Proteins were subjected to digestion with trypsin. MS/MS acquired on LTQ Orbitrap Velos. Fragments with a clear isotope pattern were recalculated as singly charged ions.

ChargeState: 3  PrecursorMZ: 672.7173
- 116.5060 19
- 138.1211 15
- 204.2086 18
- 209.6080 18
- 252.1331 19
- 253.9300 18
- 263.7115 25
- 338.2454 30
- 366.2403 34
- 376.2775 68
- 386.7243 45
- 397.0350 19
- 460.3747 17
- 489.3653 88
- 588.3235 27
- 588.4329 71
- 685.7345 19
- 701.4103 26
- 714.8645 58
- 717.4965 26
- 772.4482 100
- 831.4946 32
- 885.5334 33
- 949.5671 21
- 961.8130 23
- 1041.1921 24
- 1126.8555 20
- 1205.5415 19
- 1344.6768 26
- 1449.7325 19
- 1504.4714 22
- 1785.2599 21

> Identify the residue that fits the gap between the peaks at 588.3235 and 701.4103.
The spacing comes out at 113.0868. That corresponds to leucine or isoleucine (L/I), residue mass 113.0841.

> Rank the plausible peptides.
#1 (tmt)-ASAELALGENNEVLK(tmt), 99%

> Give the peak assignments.
y1 376.2775
y2 489.3653
y3 588.4329
b4 588.3235
b5 701.4103
b6 772.4482
b7 885.5334